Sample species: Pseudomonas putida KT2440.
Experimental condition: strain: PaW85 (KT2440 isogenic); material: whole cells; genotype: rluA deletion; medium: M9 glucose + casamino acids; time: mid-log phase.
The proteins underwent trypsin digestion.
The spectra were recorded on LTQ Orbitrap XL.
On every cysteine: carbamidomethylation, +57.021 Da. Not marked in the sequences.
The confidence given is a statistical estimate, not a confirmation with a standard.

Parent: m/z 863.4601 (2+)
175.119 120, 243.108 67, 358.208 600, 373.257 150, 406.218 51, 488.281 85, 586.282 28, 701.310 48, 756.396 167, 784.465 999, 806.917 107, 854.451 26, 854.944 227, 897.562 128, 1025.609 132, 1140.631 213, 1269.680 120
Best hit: LTNQEDQLPAKDVVR
How sure: near certain
Modifications: none; Calculated mass: 1724.9057 Da; Mass error: -0.0 ppm; Bonds covered: 10 of 14
Matched peaks:
ion	m/z
y1	175.119
internal NQ	243.108
y3	373.257
y4	488.281
b5	586.282
b6	701.310
y13^2+	756.396
y7	784.465
y14^2+	806.917
p-H2O^2+	854.451
p-NH3^2+	854.944
y8	897.562
y9	1025.609
y10	1140.631
y11	1269.680